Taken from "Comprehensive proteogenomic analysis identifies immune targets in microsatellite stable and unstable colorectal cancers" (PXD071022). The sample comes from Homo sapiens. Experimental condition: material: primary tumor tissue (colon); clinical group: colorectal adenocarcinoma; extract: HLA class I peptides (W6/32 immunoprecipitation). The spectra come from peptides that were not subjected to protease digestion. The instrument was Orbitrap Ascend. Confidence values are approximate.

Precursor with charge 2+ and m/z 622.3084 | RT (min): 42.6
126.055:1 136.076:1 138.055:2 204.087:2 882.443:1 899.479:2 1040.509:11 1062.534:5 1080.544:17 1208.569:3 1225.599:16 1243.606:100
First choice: QSEREYIRY (highly likely)
PTMs: none
Error: +2.4 ppm
Cleavages seen: 2 of 8
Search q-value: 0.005
Source protein: Intermembrane lipid transfer protein VPS13D (VPS13D, Q5THJ4)
Residues: 4129-4137
Protein's organism: Homo sapiens
Order not fixed by the main ion series: Q1-E3, R4-R8
Assigned peaks:
136.076 → imm. Y
882.443 → y6-NH3+
899.479 → y6+
1062.534 → b8+
1243.606 → parent+